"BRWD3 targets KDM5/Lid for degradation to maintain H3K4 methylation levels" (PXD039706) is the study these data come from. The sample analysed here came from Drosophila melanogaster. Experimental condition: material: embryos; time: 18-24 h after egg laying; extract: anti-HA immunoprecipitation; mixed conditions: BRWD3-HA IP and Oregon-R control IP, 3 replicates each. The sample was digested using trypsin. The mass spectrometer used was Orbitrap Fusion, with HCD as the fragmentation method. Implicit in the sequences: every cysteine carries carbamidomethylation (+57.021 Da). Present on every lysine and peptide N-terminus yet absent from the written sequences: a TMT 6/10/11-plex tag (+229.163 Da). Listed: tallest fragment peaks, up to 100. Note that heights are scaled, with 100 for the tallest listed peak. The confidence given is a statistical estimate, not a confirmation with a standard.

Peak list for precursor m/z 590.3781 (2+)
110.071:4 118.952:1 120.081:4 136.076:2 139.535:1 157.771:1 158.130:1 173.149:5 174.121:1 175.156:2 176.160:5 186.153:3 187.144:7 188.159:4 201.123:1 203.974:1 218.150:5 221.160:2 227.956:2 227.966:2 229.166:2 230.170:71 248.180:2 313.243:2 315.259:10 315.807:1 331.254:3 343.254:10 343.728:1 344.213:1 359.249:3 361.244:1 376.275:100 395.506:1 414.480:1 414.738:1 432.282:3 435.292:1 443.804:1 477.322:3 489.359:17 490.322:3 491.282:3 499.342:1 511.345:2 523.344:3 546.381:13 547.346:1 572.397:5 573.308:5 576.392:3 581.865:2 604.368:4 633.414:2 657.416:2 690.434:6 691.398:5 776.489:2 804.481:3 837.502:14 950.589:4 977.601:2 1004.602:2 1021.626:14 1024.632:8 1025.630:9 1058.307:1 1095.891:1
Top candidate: IFGGSIK
P(correct): 99%
Next best: -
Chemical formula: C50[13C]8H96N10[15N]2O13; Theoretical neutral mass: 1178.7429 Da; Explained intensity: 64%; Bond coverage: 6 of 6; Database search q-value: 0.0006; From protein: Protein disulfide-isomerase (Pdi, P54399); Position in protein: 248-254
Peaks accounted for:
- F immonium, 120.081
- internal SI, 201.123
- whole tag, 230.170
- a1, 315.259
- b1, 343.254
- y1-17, 359.249
- y1, 376.275
- y2, 489.359
- b2, 490.322
- b3, 547.346
- y3, 576.392
- precursor-17^2, 581.865
- b4, 604.368
- y4, 633.414
- y5, 690.434
- b5, 691.398
- a6, 776.489
- b6, 804.481
- y6, 837.502